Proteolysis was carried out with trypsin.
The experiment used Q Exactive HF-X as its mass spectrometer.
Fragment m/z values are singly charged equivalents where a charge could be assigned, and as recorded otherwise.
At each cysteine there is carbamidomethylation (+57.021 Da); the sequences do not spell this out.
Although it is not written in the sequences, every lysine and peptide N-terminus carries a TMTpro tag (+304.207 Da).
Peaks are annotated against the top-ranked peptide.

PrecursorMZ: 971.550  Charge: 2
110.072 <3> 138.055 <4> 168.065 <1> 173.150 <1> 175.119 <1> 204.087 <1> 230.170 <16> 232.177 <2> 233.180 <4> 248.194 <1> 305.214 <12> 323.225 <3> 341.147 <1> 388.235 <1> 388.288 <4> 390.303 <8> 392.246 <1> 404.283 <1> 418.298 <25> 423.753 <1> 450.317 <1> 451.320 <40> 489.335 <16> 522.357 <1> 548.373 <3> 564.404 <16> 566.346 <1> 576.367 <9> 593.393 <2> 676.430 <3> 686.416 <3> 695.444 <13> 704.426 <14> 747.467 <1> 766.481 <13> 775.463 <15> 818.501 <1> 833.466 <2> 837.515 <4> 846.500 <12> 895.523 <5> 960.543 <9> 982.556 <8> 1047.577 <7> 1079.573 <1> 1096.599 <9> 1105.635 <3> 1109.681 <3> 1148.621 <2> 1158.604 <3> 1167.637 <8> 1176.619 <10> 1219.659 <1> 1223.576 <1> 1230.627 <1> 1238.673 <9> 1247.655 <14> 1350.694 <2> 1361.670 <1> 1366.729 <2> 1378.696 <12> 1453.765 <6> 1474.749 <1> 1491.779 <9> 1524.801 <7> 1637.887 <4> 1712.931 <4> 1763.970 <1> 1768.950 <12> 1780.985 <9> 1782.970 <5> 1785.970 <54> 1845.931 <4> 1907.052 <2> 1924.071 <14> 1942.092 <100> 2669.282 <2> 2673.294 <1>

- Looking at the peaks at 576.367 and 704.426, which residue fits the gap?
  That is a gap of 128.059, so it matches glutamine (Q) (residue mass 128.059).

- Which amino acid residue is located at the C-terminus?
  K, that is, lysine.

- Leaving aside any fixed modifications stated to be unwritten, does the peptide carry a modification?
  No, there is none to report.

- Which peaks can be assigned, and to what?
  451.320: y1
564.404: y2
695.444: y3
766.481: y4
895.523: y5
982.556: y6
1096.599: y7
1167.637: y8
1238.673: y9
1366.729: y10
1453.765: y11
1524.801: y12
418.298: b1
489.335: b2
576.367: b3
704.426: b4
775.463: b5
846.500: b6
960.543: b7
1047.577: b8
1176.619: b9
1247.655: b10
1378.696: b11
1491.779: b12
1079.573: y7-NH3
686.416: b4-H2O
1158.604: b9-H2O
1230.627: b10-NH3
1361.670: b11-NH3
1474.749: b12-NH3
390.303: a1
548.373: a3
676.430: a4
747.467: a5
818.501: a6
1148.621: a9
1219.659: a10
1350.694: a11
1942.092: prec
305.214: cleaved tag

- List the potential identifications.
  LASQAANSEAMIK (0.99)

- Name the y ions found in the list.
  y1, y2, y3, y4, y5, y6, y7, y8, y9, y10, y11 and y12.